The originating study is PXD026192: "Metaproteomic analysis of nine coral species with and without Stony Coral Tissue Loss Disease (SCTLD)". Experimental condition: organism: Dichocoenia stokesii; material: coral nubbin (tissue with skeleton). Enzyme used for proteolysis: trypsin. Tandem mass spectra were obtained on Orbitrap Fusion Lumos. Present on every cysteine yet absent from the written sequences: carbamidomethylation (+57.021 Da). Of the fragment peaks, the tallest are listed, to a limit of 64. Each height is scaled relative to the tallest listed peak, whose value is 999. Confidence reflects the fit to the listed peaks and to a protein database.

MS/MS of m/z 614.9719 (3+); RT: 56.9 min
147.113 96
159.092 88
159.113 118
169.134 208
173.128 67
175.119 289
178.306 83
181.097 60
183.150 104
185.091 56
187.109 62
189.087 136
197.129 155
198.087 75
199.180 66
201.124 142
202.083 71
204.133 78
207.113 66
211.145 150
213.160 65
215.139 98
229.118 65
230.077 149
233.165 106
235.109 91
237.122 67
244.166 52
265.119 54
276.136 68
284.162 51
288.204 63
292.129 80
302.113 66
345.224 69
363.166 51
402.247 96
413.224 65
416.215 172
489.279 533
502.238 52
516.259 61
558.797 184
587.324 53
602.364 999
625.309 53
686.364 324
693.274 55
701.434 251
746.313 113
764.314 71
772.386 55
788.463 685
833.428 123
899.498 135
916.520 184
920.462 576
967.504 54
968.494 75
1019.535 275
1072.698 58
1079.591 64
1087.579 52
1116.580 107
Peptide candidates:
1. GGDSTFGAAYQSVLSNIR - 0.99
Formula: C79H123N23O28
Precursor mass error: +1.7 ppm
Bond coverage: 10 of 17
Precursor neutral mass: 1841.894 Da
Matched peaks: 602.364 is y5, 788.463 is y7, 489.279 is y4, 175.119 is y1, 701.434 is y6, 916.520 is y8, 230.077 is b3, 201.124 is LS internal, 189.087 is ST internal, 899.498 is y8-17, 159.113 is SV-28 internal, 746.313 is b9-18, 402.247 is y3, 235.109 is AY internal, 292.129 is YQ internal, 202.083 is a3, 764.314 is b9, 276.136 is FGA internal, 173.128 is LS-28 internal, 207.113 is AY-28 internal, 213.160 is VL internal, 1079.591 is y9, 288.204 is y2, 187.109 is SV internal, 363.166 is AYQ internal